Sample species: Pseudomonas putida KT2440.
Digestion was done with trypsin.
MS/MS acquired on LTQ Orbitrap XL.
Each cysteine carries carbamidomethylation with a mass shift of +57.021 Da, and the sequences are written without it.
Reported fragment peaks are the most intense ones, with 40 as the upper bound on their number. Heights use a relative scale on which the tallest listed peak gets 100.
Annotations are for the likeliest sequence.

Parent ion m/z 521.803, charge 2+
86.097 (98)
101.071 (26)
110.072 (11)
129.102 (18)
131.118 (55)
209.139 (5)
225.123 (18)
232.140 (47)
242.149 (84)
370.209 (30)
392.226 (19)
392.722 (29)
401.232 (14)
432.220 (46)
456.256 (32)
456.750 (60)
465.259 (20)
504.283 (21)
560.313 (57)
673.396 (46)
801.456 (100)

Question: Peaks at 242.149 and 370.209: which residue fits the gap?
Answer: Gap of 128.060 observed, consistent with residue mass 128.059 for glutamine (Q).

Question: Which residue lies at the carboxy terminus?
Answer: Arginine (R).

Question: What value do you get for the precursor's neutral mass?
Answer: A neutral mass of 1041.591 Da follows from (m/z − 1.00728) × 2.

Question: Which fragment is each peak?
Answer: 801.456 is y7 | 86.097 is imm L/I | 242.149 is b2 | 456.750 is y8-NH3²⁺ | 560.313 is y5 | 232.140 is y2 | 673.396 is y6 | 432.220 is y4 | 456.256 is y8-H2O²⁺ | 370.209 is b3 | 392.722 is y7-NH3²⁺ | 101.071 is imm Q | 465.259 is y8²⁺ | 392.226 is y7-H2O²⁺ | 225.123 is b2-NH3 | 401.232 is y7²⁺

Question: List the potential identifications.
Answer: LQQLKAEGR [0.85] or LQQLEQRK [0.10]
More than one sequence is compatible with the scan.

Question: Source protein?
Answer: Enzyme (yciI, Q88EG3), residues 39 to 47.

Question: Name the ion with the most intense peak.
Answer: The signal at m/z 801.456 is annotated y7: the last 7 residues (QLKAEGR), charge 1+.

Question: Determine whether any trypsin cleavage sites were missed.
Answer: Missed sites: 1, after K5.